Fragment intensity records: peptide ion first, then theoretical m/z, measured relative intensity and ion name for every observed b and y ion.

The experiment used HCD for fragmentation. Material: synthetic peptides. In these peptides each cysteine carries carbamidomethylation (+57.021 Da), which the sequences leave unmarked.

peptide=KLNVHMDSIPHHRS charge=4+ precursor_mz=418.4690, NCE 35
<peaks>
106.05 / 2 y1
200.11 / 12 y3++
242.19 / 1 b2
262.15 / 12 y2
268.64 / 24 y4++
296.68 / 4 b5++
317.16 / 85 y5++
356.23 / 2 b3
362.20 / 1 b6++
373.71 / 3 y6++
399.21 / 89 y3
406.19 / 27 y10+++
417.22 / 7 y7++
419.72 / 7 b7++
439.22 / 6 y11+++
455.30 / 7 b4
463.23 / 12 b8++
474.74 / 12 y8++
477.23 / 10 y12+++
514.92 / 18 y13+++
519.77 / 2 b9++
536.27 / 45 y4
540.26 / 20 y9++
592.36 / 5 b5
608.79 / 22 y10++
633.32 / 100 y5
658.32 / 4 y11++
715.34 / 2 y12++
746.41 / 2 y6
833.44 / 5 y7
925.46 / 2 b8
948.46 / 7 y8
1038.54 / 1 b9
1079.51 / 5 y9
</peaks>

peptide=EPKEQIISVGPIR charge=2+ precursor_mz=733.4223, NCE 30
<peaks>
175.12 / 34 y1
355.20 / 8 b3
385.26 / 11 y3
442.28 / 55 y4
484.24 / 8 b4
541.35 / 18 y5
620.37 / 53 y11++
628.38 / 76 y6
668.90 / 61 y12++
725.38 / 8 b6
741.46 / 100 y7
854.55 / 63 y8
982.60 / 68 y9
1111.65 / 45 y10
1239.74 / 13 y11
</peaks>

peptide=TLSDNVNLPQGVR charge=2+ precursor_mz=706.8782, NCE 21
<peaks>
175.12 / 9 y1
215.14 / 20 b2
274.19 / 1 y2
302.17 / 6 b3
331.21 / 7 y3
417.20 / 5 b4
459.27 / 2 y4
498.78 / 2 y9++
531.24 / 5 b5
556.32 / 100 y5
599.81 / 32 y11++
630.31 / 18 b6
656.35 / 3 y12++
669.40 / 19 y6
744.35 / 6 b7
783.45 / 62 y7
857.44 / 28 b8
882.52 / 13 y8
996.56 / 9 y9
1082.55 / 2 b10
1111.59 / 9 y10
1198.62 / 36 y11
1238.64 / 5 b12
</peaks>

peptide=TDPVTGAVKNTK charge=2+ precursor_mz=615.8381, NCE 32
<peaks>
147.11 / 3 y1
217.08 / 10 b2
248.16 / 2 y2
314.13 / 9 b3
362.20 / 6 y3
409.74 / 9 y8++
413.20 / 4 b4
459.27 / 4 y9++
490.30 / 9 y4
507.80 / 100 y10++
514.25 / 2 b5
565.31 / 5 y11++
589.37 / 5 y5
660.40 / 4 y6
717.43 / 21 y7
818.47 / 57 y8
917.54 / 9 y9
1014.59 / 12 y10
</peaks>

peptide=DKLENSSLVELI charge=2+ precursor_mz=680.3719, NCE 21
<peaks>
132.10 / 17 y1
244.13 / 5 b2
245.19 / 55 y2
357.21 / 4 b3
374.23 / 23 y3
444.23 / 3 b8++
473.30 / 7 y4
486.26 / 9 b4
493.76 / 19 b9++
558.28 / 91 b10++
586.38 / 2 y5
600.30 / 4 b5
614.82 / 80 b11++
673.41 / 2 y6
687.33 / 4 b6
760.45 / 2 y7
774.36 / 3 b7
874.49 / 3 y8
887.45 / 17 b8
986.52 / 42 b9
1115.56 / 100 b10
1228.64 / 19 b11
</peaks>

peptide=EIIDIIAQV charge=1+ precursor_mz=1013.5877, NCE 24
<peaks>
243.13 / 2 b2
246.14 / 3 y2
317.18 / 3 y3
356.22 / 4 b3
430.27 / 11 y4
471.24 / 35 b4
543.35 / 2 y5
584.33 / 100 b5
658.38 / 3 y6
697.41 / 65 b6
768.45 / 54 b7
771.46 / 2 y7
896.51 / 38 b8
</peaks>

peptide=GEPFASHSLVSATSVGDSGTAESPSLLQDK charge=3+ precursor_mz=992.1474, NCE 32
<peaks>
147.11 / 12 y1
187.07 / 9 b2
262.14 / 23 y2
284.12 / 7 b3
390.20 / 19 y3
400.73 / 4 y7++
502.23 / 8 b5
503.28 / 50 y4
513.26 / 6 b10++
556.77 / 10 b11++
589.26 / 3 b6
592.29 / 7 b12++
616.37 / 17 y5
642.81 / 4 b13++
703.40 / 19 y6
726.32 / 11 b7
800.45 / 100 y7
813.35 / 15 b8
887.48 / 78 y8
896.43 / 3 y18++
926.44 / 30 b9
975.47 / 7 y20++
1016.53 / 50 y9
1025.51 / 57 b10
1081.54 / 5 y22++
1087.56 / 43 y10
1112.54 / 16 b11
1183.57 / 19 b12
1188.61 / 19 y11
1193.59 / 3 y24++
1245.63 / 30 y12
1284.62 / 10 b13
1332.66 / 18 y13
1371.65 / 8 b14
1447.69 / 7 y14
1470.72 / 9 b15
1504.71 / 29 y15
1527.74 / 4 b16
1690.81 / 4 y17
</peaks>

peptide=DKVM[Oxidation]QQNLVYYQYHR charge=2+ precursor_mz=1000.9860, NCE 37
<peaks>
175.12 / 97 y1
244.13 / 52 b2
312.18 / 36 y2
343.20 / 46 b3
475.24 / 33 y3
490.23 / 9 b4
603.30 / 31 y4
766.36 / 44 y5
929.43 / 100 y6
1028.49 / 63 y7
1141.58 / 31 y8
1255.62 / 28 y9
1383.68 / 16 y10
</peaks>

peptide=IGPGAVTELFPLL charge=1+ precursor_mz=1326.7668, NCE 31
<peaks>
171.11 / 3 b2
245.19 / 6 y2
268.17 / 3 b3
325.19 / 71 b4
342.24 / 50 y3
396.22 / 40 b5
489.31 / 25 y4
495.29 / 61 b6
596.34 / 14 b7
725.38 / 100 b8
838.47 / 62 b9
985.54 / 33 b10
1082.59 / 4 b11
1156.66 / 2 y11
1195.67 / 6 b12
1213.68 / 6 y12
</peaks>

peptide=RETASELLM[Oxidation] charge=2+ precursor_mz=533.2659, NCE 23
<peaks>
166.05 / 76 y1
279.14 / 32 y2
392.22 / 5 y3
394.20 / 9 b7++
450.74 / 8 b8++
458.24 / 2 b4
545.27 / 3 b5
674.31 / 17 b6
787.39 / 56 b7
900.48 / 100 b8
</peaks>

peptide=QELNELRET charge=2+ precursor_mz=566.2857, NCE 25
<peaks>
120.07 / 14 y1
249.11 / 6 y2
258.11 / 43 b2
371.19 / 13 b3
381.19 / 10 y6++
405.21 / 56 y3
437.74 / 20 y7++
442.24 / 3 b7++
485.24 / 3 b4
506.76 / 15 b8++
518.29 / 77 y4
614.28 / 5 b5
647.34 / 59 y5
761.38 / 97 y6
874.46 / 100 y7
883.46 / 5 b7
1003.51 / 15 y8
</peaks>